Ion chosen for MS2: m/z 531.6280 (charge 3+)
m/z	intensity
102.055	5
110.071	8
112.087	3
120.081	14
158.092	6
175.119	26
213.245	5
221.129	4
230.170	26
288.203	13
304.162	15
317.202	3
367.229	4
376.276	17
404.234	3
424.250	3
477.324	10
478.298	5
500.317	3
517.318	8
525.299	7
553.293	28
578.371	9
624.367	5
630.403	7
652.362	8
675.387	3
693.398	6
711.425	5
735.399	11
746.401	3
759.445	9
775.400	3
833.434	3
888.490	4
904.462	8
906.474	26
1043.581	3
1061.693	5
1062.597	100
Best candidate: (tmt)-HGEVTFDTTK(tmt)
Match confidence: 0.99
Not ruled out: none
Molecular formula: C65[13C]8H115N15[15N]2O22; Monoisotopic mass: 1591.8612 Da; Cleavages seen: 8 of 9; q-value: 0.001; Protein match: GDP-L-fucose synthase (GFUS, Q13630); Location: 266-275; Protein's organism: Homo sapiens; Observed mass: 1591.862 Da; Peptide ends: one end was not made by the enzyme; Order not fixed by the main ion series: T5-F6
Interpreted peaks:
102.055	5	immonium E
110.071	8	immonium H
112.087	3	none
120.081	14	immonium F
158.092	6	none
175.119	26	none
213.245	5	none
221.129	4	none
230.170	26	whole tag
288.203	13	none
304.162	15	none
317.202	3	none
367.229	4	b1
376.276	17	y1
404.234	3	none
424.250	3	b2
477.324	10	y2
478.298	5	none
500.317	3	none
517.318	8	none
525.299	7	a3
553.293	28	b3
578.371	9	y3
624.367	5	a4
630.403	7	none
652.362	8	b4
675.387	3	y4-H2O
693.398	6	y4
711.425	5	none
735.399	11	b5-H2O
746.401	3	none
759.445	9	none
775.400	3	none
833.434	3	none
888.490	4	none
904.462	8	none
906.474	26	none
1043.581	3	none
1061.693	5	none
1062.597	100	none

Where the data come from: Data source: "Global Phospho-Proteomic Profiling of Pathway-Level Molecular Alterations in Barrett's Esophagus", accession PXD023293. The origin of the sample is Homo sapiens. The sample: material: esophageal biopsy; multiplexed: Barrett's esophagus, paired adjacent normal and non-Barrett's control biopsies. Digested with trypsin. The measurements were made on Q Exactive HF-X. Peaks come from MaxQuant's processed lists, in which most multiply charged fragments are given as 1+.